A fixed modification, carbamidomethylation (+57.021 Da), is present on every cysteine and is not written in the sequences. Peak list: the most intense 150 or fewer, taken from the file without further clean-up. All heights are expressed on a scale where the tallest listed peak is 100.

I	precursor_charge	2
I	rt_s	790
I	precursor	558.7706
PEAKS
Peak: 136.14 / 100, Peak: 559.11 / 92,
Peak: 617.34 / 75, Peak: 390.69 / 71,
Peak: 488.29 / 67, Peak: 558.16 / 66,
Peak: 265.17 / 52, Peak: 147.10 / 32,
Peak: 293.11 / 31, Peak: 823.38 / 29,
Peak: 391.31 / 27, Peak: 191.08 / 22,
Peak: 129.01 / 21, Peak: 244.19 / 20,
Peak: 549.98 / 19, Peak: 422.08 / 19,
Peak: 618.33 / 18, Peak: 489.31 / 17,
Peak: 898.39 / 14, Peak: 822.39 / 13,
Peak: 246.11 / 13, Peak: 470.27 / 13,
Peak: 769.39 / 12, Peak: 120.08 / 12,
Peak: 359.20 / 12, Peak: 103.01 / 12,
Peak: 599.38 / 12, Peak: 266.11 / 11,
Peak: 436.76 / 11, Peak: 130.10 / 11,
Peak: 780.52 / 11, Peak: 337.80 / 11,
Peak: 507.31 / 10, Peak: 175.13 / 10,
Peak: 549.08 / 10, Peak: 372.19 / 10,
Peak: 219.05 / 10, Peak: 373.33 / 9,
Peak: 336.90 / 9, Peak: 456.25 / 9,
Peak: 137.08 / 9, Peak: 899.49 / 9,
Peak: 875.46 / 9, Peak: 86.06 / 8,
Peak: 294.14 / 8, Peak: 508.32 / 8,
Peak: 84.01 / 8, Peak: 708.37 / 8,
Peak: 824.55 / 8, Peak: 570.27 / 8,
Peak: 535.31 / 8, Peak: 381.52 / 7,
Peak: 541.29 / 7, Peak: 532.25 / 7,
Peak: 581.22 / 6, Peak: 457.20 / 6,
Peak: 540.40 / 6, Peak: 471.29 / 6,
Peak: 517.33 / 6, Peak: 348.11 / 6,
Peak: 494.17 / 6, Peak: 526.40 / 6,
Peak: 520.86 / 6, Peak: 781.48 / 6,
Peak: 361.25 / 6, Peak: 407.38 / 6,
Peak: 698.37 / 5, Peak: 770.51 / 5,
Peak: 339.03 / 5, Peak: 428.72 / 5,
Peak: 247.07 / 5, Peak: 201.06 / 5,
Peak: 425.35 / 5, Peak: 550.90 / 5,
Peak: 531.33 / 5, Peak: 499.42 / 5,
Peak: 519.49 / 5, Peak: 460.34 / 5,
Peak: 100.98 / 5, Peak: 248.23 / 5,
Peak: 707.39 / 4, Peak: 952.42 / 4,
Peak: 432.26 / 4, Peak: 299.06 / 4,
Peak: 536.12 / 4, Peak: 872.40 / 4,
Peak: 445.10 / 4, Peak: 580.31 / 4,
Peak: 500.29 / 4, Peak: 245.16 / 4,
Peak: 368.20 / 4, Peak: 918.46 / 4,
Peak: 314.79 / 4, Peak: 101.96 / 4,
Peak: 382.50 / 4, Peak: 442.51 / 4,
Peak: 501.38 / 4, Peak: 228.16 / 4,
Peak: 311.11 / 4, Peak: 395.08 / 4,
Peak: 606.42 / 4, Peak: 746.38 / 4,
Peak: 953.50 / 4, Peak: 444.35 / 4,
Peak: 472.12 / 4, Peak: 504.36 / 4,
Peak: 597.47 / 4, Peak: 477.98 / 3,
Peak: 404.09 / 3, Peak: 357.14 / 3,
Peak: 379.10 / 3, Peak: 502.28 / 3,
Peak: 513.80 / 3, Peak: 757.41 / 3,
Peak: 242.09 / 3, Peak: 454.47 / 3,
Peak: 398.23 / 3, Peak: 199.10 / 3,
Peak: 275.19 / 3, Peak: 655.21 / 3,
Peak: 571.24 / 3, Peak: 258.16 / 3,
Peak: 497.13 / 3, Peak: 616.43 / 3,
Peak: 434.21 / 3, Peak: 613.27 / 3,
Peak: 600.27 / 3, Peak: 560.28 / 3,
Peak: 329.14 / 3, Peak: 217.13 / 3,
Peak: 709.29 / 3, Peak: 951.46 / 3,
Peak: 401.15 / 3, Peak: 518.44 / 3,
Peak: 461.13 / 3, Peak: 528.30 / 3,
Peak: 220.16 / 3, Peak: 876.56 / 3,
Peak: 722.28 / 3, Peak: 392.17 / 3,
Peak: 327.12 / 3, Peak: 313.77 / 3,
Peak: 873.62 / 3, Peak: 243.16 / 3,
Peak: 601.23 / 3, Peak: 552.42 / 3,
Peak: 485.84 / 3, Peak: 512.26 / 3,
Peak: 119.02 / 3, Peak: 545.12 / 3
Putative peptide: AFEAQNPDPK (0.90)
Calculated mass: 1115.5247 Da
Intensity explained: 17%
Cleavages seen: 8 of 9
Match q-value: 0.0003
Protein match: 2-(3-amino-3-carboxypropyl)histidine synthase subunit 2 (DPH2, Q9BQC3)
Residues: 137-146
Protein's organism: Homo sapiens
Interpreted peaks: 147.10 is y1 | 244.19 is y2 | 359.20 is y3 | 456.25 is y4 | 570.27 is y5 | 698.37 is y6 | 769.39 is y7 | 898.39 is y8 | 219.05 is b2 | 348.11 is b3 | 129.01 is y1-H2O | 401.15 is b4-H2O | 952.42 is b9-H2O | 191.08 is a2 | 391.31 is a4 | 549.98 is prec-H2O 2+ | 120.08 is immonium F | 571.24 is y5 M+1 | 770.51 is y7 M+1 | 899.49 is y8 M+1

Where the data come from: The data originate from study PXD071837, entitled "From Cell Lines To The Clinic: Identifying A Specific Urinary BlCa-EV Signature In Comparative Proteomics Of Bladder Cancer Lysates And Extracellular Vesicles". The specimen is from Homo sapiens. Proteins were digested with trypsin. For these measurements the instrument was Orbitrap Eclipse and fragmentation was done by HCD. Fragments were measured at unit resolution, so match them within 0.5 m/z.